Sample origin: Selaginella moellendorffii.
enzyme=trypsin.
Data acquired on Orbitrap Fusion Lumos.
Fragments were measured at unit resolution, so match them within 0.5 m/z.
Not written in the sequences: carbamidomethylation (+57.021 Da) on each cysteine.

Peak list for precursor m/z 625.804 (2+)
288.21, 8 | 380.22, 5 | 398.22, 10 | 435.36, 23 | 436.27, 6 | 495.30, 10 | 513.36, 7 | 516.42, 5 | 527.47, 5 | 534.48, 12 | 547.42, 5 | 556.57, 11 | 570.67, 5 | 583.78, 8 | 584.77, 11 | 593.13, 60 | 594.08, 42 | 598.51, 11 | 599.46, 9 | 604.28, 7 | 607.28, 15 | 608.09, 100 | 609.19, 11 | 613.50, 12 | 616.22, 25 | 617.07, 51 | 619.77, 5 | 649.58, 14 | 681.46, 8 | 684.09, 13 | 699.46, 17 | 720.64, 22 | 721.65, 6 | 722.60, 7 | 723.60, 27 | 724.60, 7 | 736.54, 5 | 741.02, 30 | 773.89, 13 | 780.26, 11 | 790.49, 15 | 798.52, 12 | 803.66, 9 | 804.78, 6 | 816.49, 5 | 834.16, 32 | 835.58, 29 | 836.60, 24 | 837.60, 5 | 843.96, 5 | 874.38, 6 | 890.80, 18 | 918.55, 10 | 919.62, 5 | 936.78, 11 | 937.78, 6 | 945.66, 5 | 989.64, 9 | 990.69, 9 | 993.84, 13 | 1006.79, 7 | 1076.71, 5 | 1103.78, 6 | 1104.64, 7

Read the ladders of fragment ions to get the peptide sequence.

Precursor record: m/z 625.804 | charge 2+ | neutral mass 1249.593 Da.

y series (read from the C-terminus; start 19.018, water plus a proton):
y2 288.21: +269.19 = a gap (could be L/I + R, in either order)
y3 435.36: +147.15 = F
y4 534.48: +99.12 = V
y5 649.58: +115.10 = D
y6 720.64: +71.06 = A
y7 835.58: +114.94 = D
y8 936.78: +101.20 = T
y9 993.84: +57.06 = G
Remaining mass between the last y ion and MH+: 256.76 = a gap (could be A + W, or C(+57.02) + P, or E + K/Q, or R + T, in either order)

Stepping through the b ions from the N-terminus, beginning from a proton (1.007):
b(n) 816.49: +815.48 = unidentified residues
b(n) 1076.71: +260.22 = a gap (could be E + M, or F + L/I, or L/I + M(+15.99), or P + Y, in either order)
From the last b ion to the whole peptide (MH+ - H2O): 155.88 = R

Joining the ladders at b 1076.71 and y 288.21: 113.31 = L/I

Combined: <256.76>GTDADVFLR. These steps give only the mass of each gap. Each L may be isoleucine.

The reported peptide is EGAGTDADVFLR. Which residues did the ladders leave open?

256.76 Da is EGA, whose residues add up to 257.101.
The peptide's calculated mass is 1249.594 Da.

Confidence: very high, 99%
Assignments:
* 288.21 = y2
* 398.22 = b5-H2O
* 435.36 = y3
* 436.27 = y3+i
* 513.36 = b6-H2O
* 516.42 = y4-H2O
* 534.48 = y4
* 617.07 = parent-H2O(2+)
* 649.58 = y5
* 699.46 = b8-H2O
* 720.64 = y6
* 721.65 = y6+i
* 798.52 = b9-H2O
* 816.49 = b9
* 835.58 = y7
* 918.55 = y8-H2O
* 936.78 = y8
* 937.78 = y8+i
* 945.66 = b10-H2O
* 993.84 = y9
* 1076.71 = b11
* 1103.78 = y11-H2O
* 1104.64 = y11-NH3